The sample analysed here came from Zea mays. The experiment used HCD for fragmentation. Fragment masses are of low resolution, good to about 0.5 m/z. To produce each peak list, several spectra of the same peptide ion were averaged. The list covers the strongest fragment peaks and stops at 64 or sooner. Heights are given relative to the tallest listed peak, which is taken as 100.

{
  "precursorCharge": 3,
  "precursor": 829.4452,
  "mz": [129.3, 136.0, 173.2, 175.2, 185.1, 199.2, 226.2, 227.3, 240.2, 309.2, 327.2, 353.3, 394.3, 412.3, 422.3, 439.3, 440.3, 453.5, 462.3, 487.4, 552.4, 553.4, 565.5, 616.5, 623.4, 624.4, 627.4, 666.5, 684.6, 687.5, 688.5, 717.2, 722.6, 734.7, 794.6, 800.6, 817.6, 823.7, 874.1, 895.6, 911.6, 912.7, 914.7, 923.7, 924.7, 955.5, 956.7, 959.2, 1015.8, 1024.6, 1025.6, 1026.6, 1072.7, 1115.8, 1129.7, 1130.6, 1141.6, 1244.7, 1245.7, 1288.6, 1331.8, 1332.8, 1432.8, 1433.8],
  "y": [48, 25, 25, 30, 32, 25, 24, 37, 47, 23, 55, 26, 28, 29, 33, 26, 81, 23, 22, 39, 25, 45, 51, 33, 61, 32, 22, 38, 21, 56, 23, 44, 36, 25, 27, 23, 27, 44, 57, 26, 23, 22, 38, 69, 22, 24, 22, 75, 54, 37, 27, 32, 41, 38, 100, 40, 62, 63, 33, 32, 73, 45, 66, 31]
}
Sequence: QQSLLAVNSLTSN[Deamidated]GGTNIAEALRK - 95%
Elemental formula: C104H180N32O38 | Residues whose order the peaks leave open: S3-L4, N8-L10, G15-T16, A21-K24
Peak annotations: 240.2 (b2-NH3); 327.2 (b3-NH3); 439.3 (b4-H2O); 440.3 (b4-NH3); 487.4 (y4); 552.4 (b5-H2O); 553.4 (b5-NH3); 565.5 (y11(2+)); 616.5 (y5); 666.5 (y13(2+)); 687.5 (y6); 688.5 (y6+i); 717.2 (y14(2+)); 800.6 (y7); 823.7 (precursor-H2O(3+)); 874.1 (y17(2+)); 914.7 (y8); 923.7 (y18(2+)); 959.2 (y19(2+)); 1015.8 (y20(2+)); 1072.7 (y10); 1115.8 (y22(2+)); 1129.7 (y11); 1130.6 (y11+i); 1244.7 (y12); 1245.7 (y12+i); 1331.8 (y13); 1332.8 (y13+i); 1432.8 (y14); 1433.8 (y14+i)